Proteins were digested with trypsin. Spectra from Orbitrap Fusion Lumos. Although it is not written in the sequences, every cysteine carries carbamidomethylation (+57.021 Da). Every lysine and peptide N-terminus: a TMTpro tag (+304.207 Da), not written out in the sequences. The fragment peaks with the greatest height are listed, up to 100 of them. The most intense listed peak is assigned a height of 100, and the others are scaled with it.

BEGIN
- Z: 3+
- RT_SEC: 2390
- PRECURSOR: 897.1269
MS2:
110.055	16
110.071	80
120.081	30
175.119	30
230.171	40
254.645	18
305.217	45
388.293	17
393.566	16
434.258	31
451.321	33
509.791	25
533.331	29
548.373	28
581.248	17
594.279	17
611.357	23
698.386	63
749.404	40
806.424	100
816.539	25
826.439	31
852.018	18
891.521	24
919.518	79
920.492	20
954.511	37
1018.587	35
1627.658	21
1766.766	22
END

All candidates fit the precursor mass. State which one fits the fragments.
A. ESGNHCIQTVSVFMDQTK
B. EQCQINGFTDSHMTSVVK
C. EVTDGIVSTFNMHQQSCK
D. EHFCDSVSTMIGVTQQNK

C, peptide EVTDGIVSTFNMHQQSCK.

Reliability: 0.99
Assignments: y1 (451.321) | y2 (611.357) | y3 (698.386) | y4 (826.439) | y5 (954.511) | b1 (434.258) | b2 (533.331) | b4 (749.404) | b5 (806.424) | b6 (919.518) | b7 (1018.587) | a6 (891.521) | H immonium (110.071) | F immonium (120.081) | whole tag (305.217)